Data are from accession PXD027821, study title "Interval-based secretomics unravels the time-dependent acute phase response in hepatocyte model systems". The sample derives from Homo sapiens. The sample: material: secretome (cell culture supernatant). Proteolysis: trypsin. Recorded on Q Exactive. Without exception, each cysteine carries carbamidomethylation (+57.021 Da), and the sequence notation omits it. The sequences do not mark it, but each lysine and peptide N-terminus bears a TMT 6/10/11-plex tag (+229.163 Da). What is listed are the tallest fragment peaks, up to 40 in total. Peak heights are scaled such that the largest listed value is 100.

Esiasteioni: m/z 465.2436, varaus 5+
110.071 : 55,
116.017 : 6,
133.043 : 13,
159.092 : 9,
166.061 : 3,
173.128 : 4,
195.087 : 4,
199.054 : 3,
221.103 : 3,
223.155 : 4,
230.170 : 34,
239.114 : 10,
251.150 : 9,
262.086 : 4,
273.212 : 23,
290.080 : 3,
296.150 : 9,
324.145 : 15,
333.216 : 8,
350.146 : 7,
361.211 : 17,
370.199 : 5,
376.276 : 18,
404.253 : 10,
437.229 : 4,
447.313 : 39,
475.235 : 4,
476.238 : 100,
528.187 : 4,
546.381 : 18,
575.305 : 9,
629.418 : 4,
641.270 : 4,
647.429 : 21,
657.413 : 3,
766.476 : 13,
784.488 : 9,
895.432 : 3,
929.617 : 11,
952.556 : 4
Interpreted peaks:
376.276	y1
447.313	y2
546.381	y3
647.429	y4
784.488	y5
370.199	y13^5
361.211	b1
476.238	b2
575.305	b3
629.418	y4-H2O
766.476	y5-H2O
952.556	y6-H2O
333.216	a1
221.103	internal TH-H2O
223.155	internal HL-CO
239.114	internal TH
251.150	internal HL
262.086	internal CE-CO
290.080	internal CE
296.150	internal HW-CO
324.145	internal HW
437.229	internal LHW
528.187	internal CETH
110.071	imm(H)
133.043	imm(C(cam))
159.092	imm(W)
230.170	whole tag
Call: MDVCETHLHWHTVAK
Match confidence: 99%
Molecular formula: C97[13C]8H162N26[15N]2O27S2 | Monoisotopic mass: 2321.1815 Da | Mass error: +0.1 ppm | Bond coverage: 8 of 14 | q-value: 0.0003 | Protein match: Amyloid-beta precursor protein (APP, P05067) | Measured neutral mass: 2321.182 Da